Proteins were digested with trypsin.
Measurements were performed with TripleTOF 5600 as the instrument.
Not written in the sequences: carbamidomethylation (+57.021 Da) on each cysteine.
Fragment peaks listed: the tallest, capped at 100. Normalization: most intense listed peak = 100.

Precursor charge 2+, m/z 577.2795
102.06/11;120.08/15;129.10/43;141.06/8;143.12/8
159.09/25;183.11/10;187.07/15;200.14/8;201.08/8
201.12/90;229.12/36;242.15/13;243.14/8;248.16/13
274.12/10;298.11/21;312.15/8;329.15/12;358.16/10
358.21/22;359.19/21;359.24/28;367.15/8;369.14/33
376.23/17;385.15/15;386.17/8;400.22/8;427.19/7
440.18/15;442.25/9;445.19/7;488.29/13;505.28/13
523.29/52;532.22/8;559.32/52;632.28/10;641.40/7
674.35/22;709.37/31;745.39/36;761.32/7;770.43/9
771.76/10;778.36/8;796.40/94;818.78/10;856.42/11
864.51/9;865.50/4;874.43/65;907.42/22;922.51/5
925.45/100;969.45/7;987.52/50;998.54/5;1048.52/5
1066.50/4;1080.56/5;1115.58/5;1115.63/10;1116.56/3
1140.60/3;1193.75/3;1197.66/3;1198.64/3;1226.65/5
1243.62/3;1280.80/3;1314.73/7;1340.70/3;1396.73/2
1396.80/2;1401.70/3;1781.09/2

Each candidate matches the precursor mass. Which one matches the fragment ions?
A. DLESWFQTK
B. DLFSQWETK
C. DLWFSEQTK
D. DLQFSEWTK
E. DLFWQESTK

DLESWFQTK, listed as A. Matches (b and y ions) = 8 for A, 4 for B, 3 for C, 3 for D and 4 for E.

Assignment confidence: confident
Interpreted peaks:
248.16 → y2 +TK
523.29 → y4 +FQ
709.37 → y5 +W
796.40 → y6 +S
925.45 → y7 +E
229.12 → b2 +DL
358.16 → b3 +E
445.19 → b4 +S
129.10 → y1-H2O
358.21 → y3-H2O
359.19 → y3-NH3
505.28 → y4-H2O
907.42 → y7-H2O
427.19 → b4-H2O
201.12 → a2
243.14 → internal LE
274.12 → internal SW
120.08 → immonium F